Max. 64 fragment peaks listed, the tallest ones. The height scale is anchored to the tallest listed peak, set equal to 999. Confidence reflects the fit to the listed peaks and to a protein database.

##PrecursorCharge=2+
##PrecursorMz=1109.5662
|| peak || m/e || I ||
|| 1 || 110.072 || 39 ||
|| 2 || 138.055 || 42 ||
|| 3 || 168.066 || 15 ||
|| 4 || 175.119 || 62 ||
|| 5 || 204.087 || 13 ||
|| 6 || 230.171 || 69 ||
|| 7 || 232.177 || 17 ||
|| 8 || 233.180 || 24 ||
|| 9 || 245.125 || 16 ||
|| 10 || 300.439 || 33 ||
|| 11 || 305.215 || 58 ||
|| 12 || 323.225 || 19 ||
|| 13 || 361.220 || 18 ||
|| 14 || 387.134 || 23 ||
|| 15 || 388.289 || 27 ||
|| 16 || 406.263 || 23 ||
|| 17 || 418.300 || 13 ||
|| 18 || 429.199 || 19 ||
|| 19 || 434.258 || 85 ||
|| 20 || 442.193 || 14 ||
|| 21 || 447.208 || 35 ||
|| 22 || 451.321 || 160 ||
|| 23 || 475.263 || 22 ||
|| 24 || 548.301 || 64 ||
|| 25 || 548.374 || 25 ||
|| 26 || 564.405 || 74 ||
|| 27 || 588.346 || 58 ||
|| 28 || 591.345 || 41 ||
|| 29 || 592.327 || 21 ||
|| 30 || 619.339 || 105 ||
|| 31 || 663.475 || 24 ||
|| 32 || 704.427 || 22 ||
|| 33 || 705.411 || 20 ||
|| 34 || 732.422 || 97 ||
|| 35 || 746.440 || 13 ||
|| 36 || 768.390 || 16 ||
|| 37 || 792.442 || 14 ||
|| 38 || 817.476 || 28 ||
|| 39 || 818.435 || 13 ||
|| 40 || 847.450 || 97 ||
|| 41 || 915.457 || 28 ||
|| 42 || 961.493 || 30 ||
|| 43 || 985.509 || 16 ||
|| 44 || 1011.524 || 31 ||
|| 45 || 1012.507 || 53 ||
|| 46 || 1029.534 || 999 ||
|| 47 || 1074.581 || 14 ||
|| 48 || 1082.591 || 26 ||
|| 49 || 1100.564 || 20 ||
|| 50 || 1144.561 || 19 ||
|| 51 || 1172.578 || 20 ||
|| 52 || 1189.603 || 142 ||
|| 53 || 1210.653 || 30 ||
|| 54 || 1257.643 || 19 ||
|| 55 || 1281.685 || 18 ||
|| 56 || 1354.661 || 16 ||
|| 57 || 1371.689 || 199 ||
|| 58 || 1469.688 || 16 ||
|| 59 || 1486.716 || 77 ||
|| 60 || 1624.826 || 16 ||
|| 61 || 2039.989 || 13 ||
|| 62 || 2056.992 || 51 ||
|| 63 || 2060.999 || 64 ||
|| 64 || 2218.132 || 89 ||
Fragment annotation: y1 +R (175.119); y3 +VS (361.220); y4 +N (475.263); y5 +L (588.346); y7 +TE (818.435); y9 +PN (1029.534); y10 +D (1144.561); y11 +L (1257.643); y12 +N (1371.689); y13 +N[Deamidated] (1486.716); b1 +[TMTpro]-E (434.258); b2 +N (548.301); b3 +A (619.339); b4 +L (732.422); b5 +N[Deamidated] (847.450); b6 +N (961.493); b7 +L (1074.581); b8 +D (1189.603); y2-NH3 (245.125); y8-NH3 (915.457); y9-H2O (1011.524); y9-NH3 (1012.507); y12-NH3 (1354.661); y13-NH3 (1469.688); b8-NH3 (1172.578); a1 (406.263); a3 (591.345); a4 (704.427); prec-H2O++ (1100.564); prec (2218.132); int(PNTE) (442.193); cleaved tag (305.215)
Candidate peptides:
1. [TMTpro]-ENALN[Deamidated]NLDPNTELNVSR | secure
Modified residues: a TMTpro tag on the N-terminus and deamidation on N5; Elemental formula: C86[13C]7H153N25[15N]2O35; Theoretical neutral mass: 2217.1198 Da; Mass error: -0.9 ppm; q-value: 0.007; Source protein: Dystrobrevin alpha (DTNA, Q9Y4J8); Position in protein: 64-80; Order not fixed by the main ion series: P9-N10, T11-E12, V15-S16

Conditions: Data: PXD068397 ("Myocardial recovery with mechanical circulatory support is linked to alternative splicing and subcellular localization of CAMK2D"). Species of origin: Homo sapiens. Protein digestion was performed with trypsin. Tandem mass spectra were obtained on Q Exactive HF-X. Note that fragments of known charge are reported as if singly charged.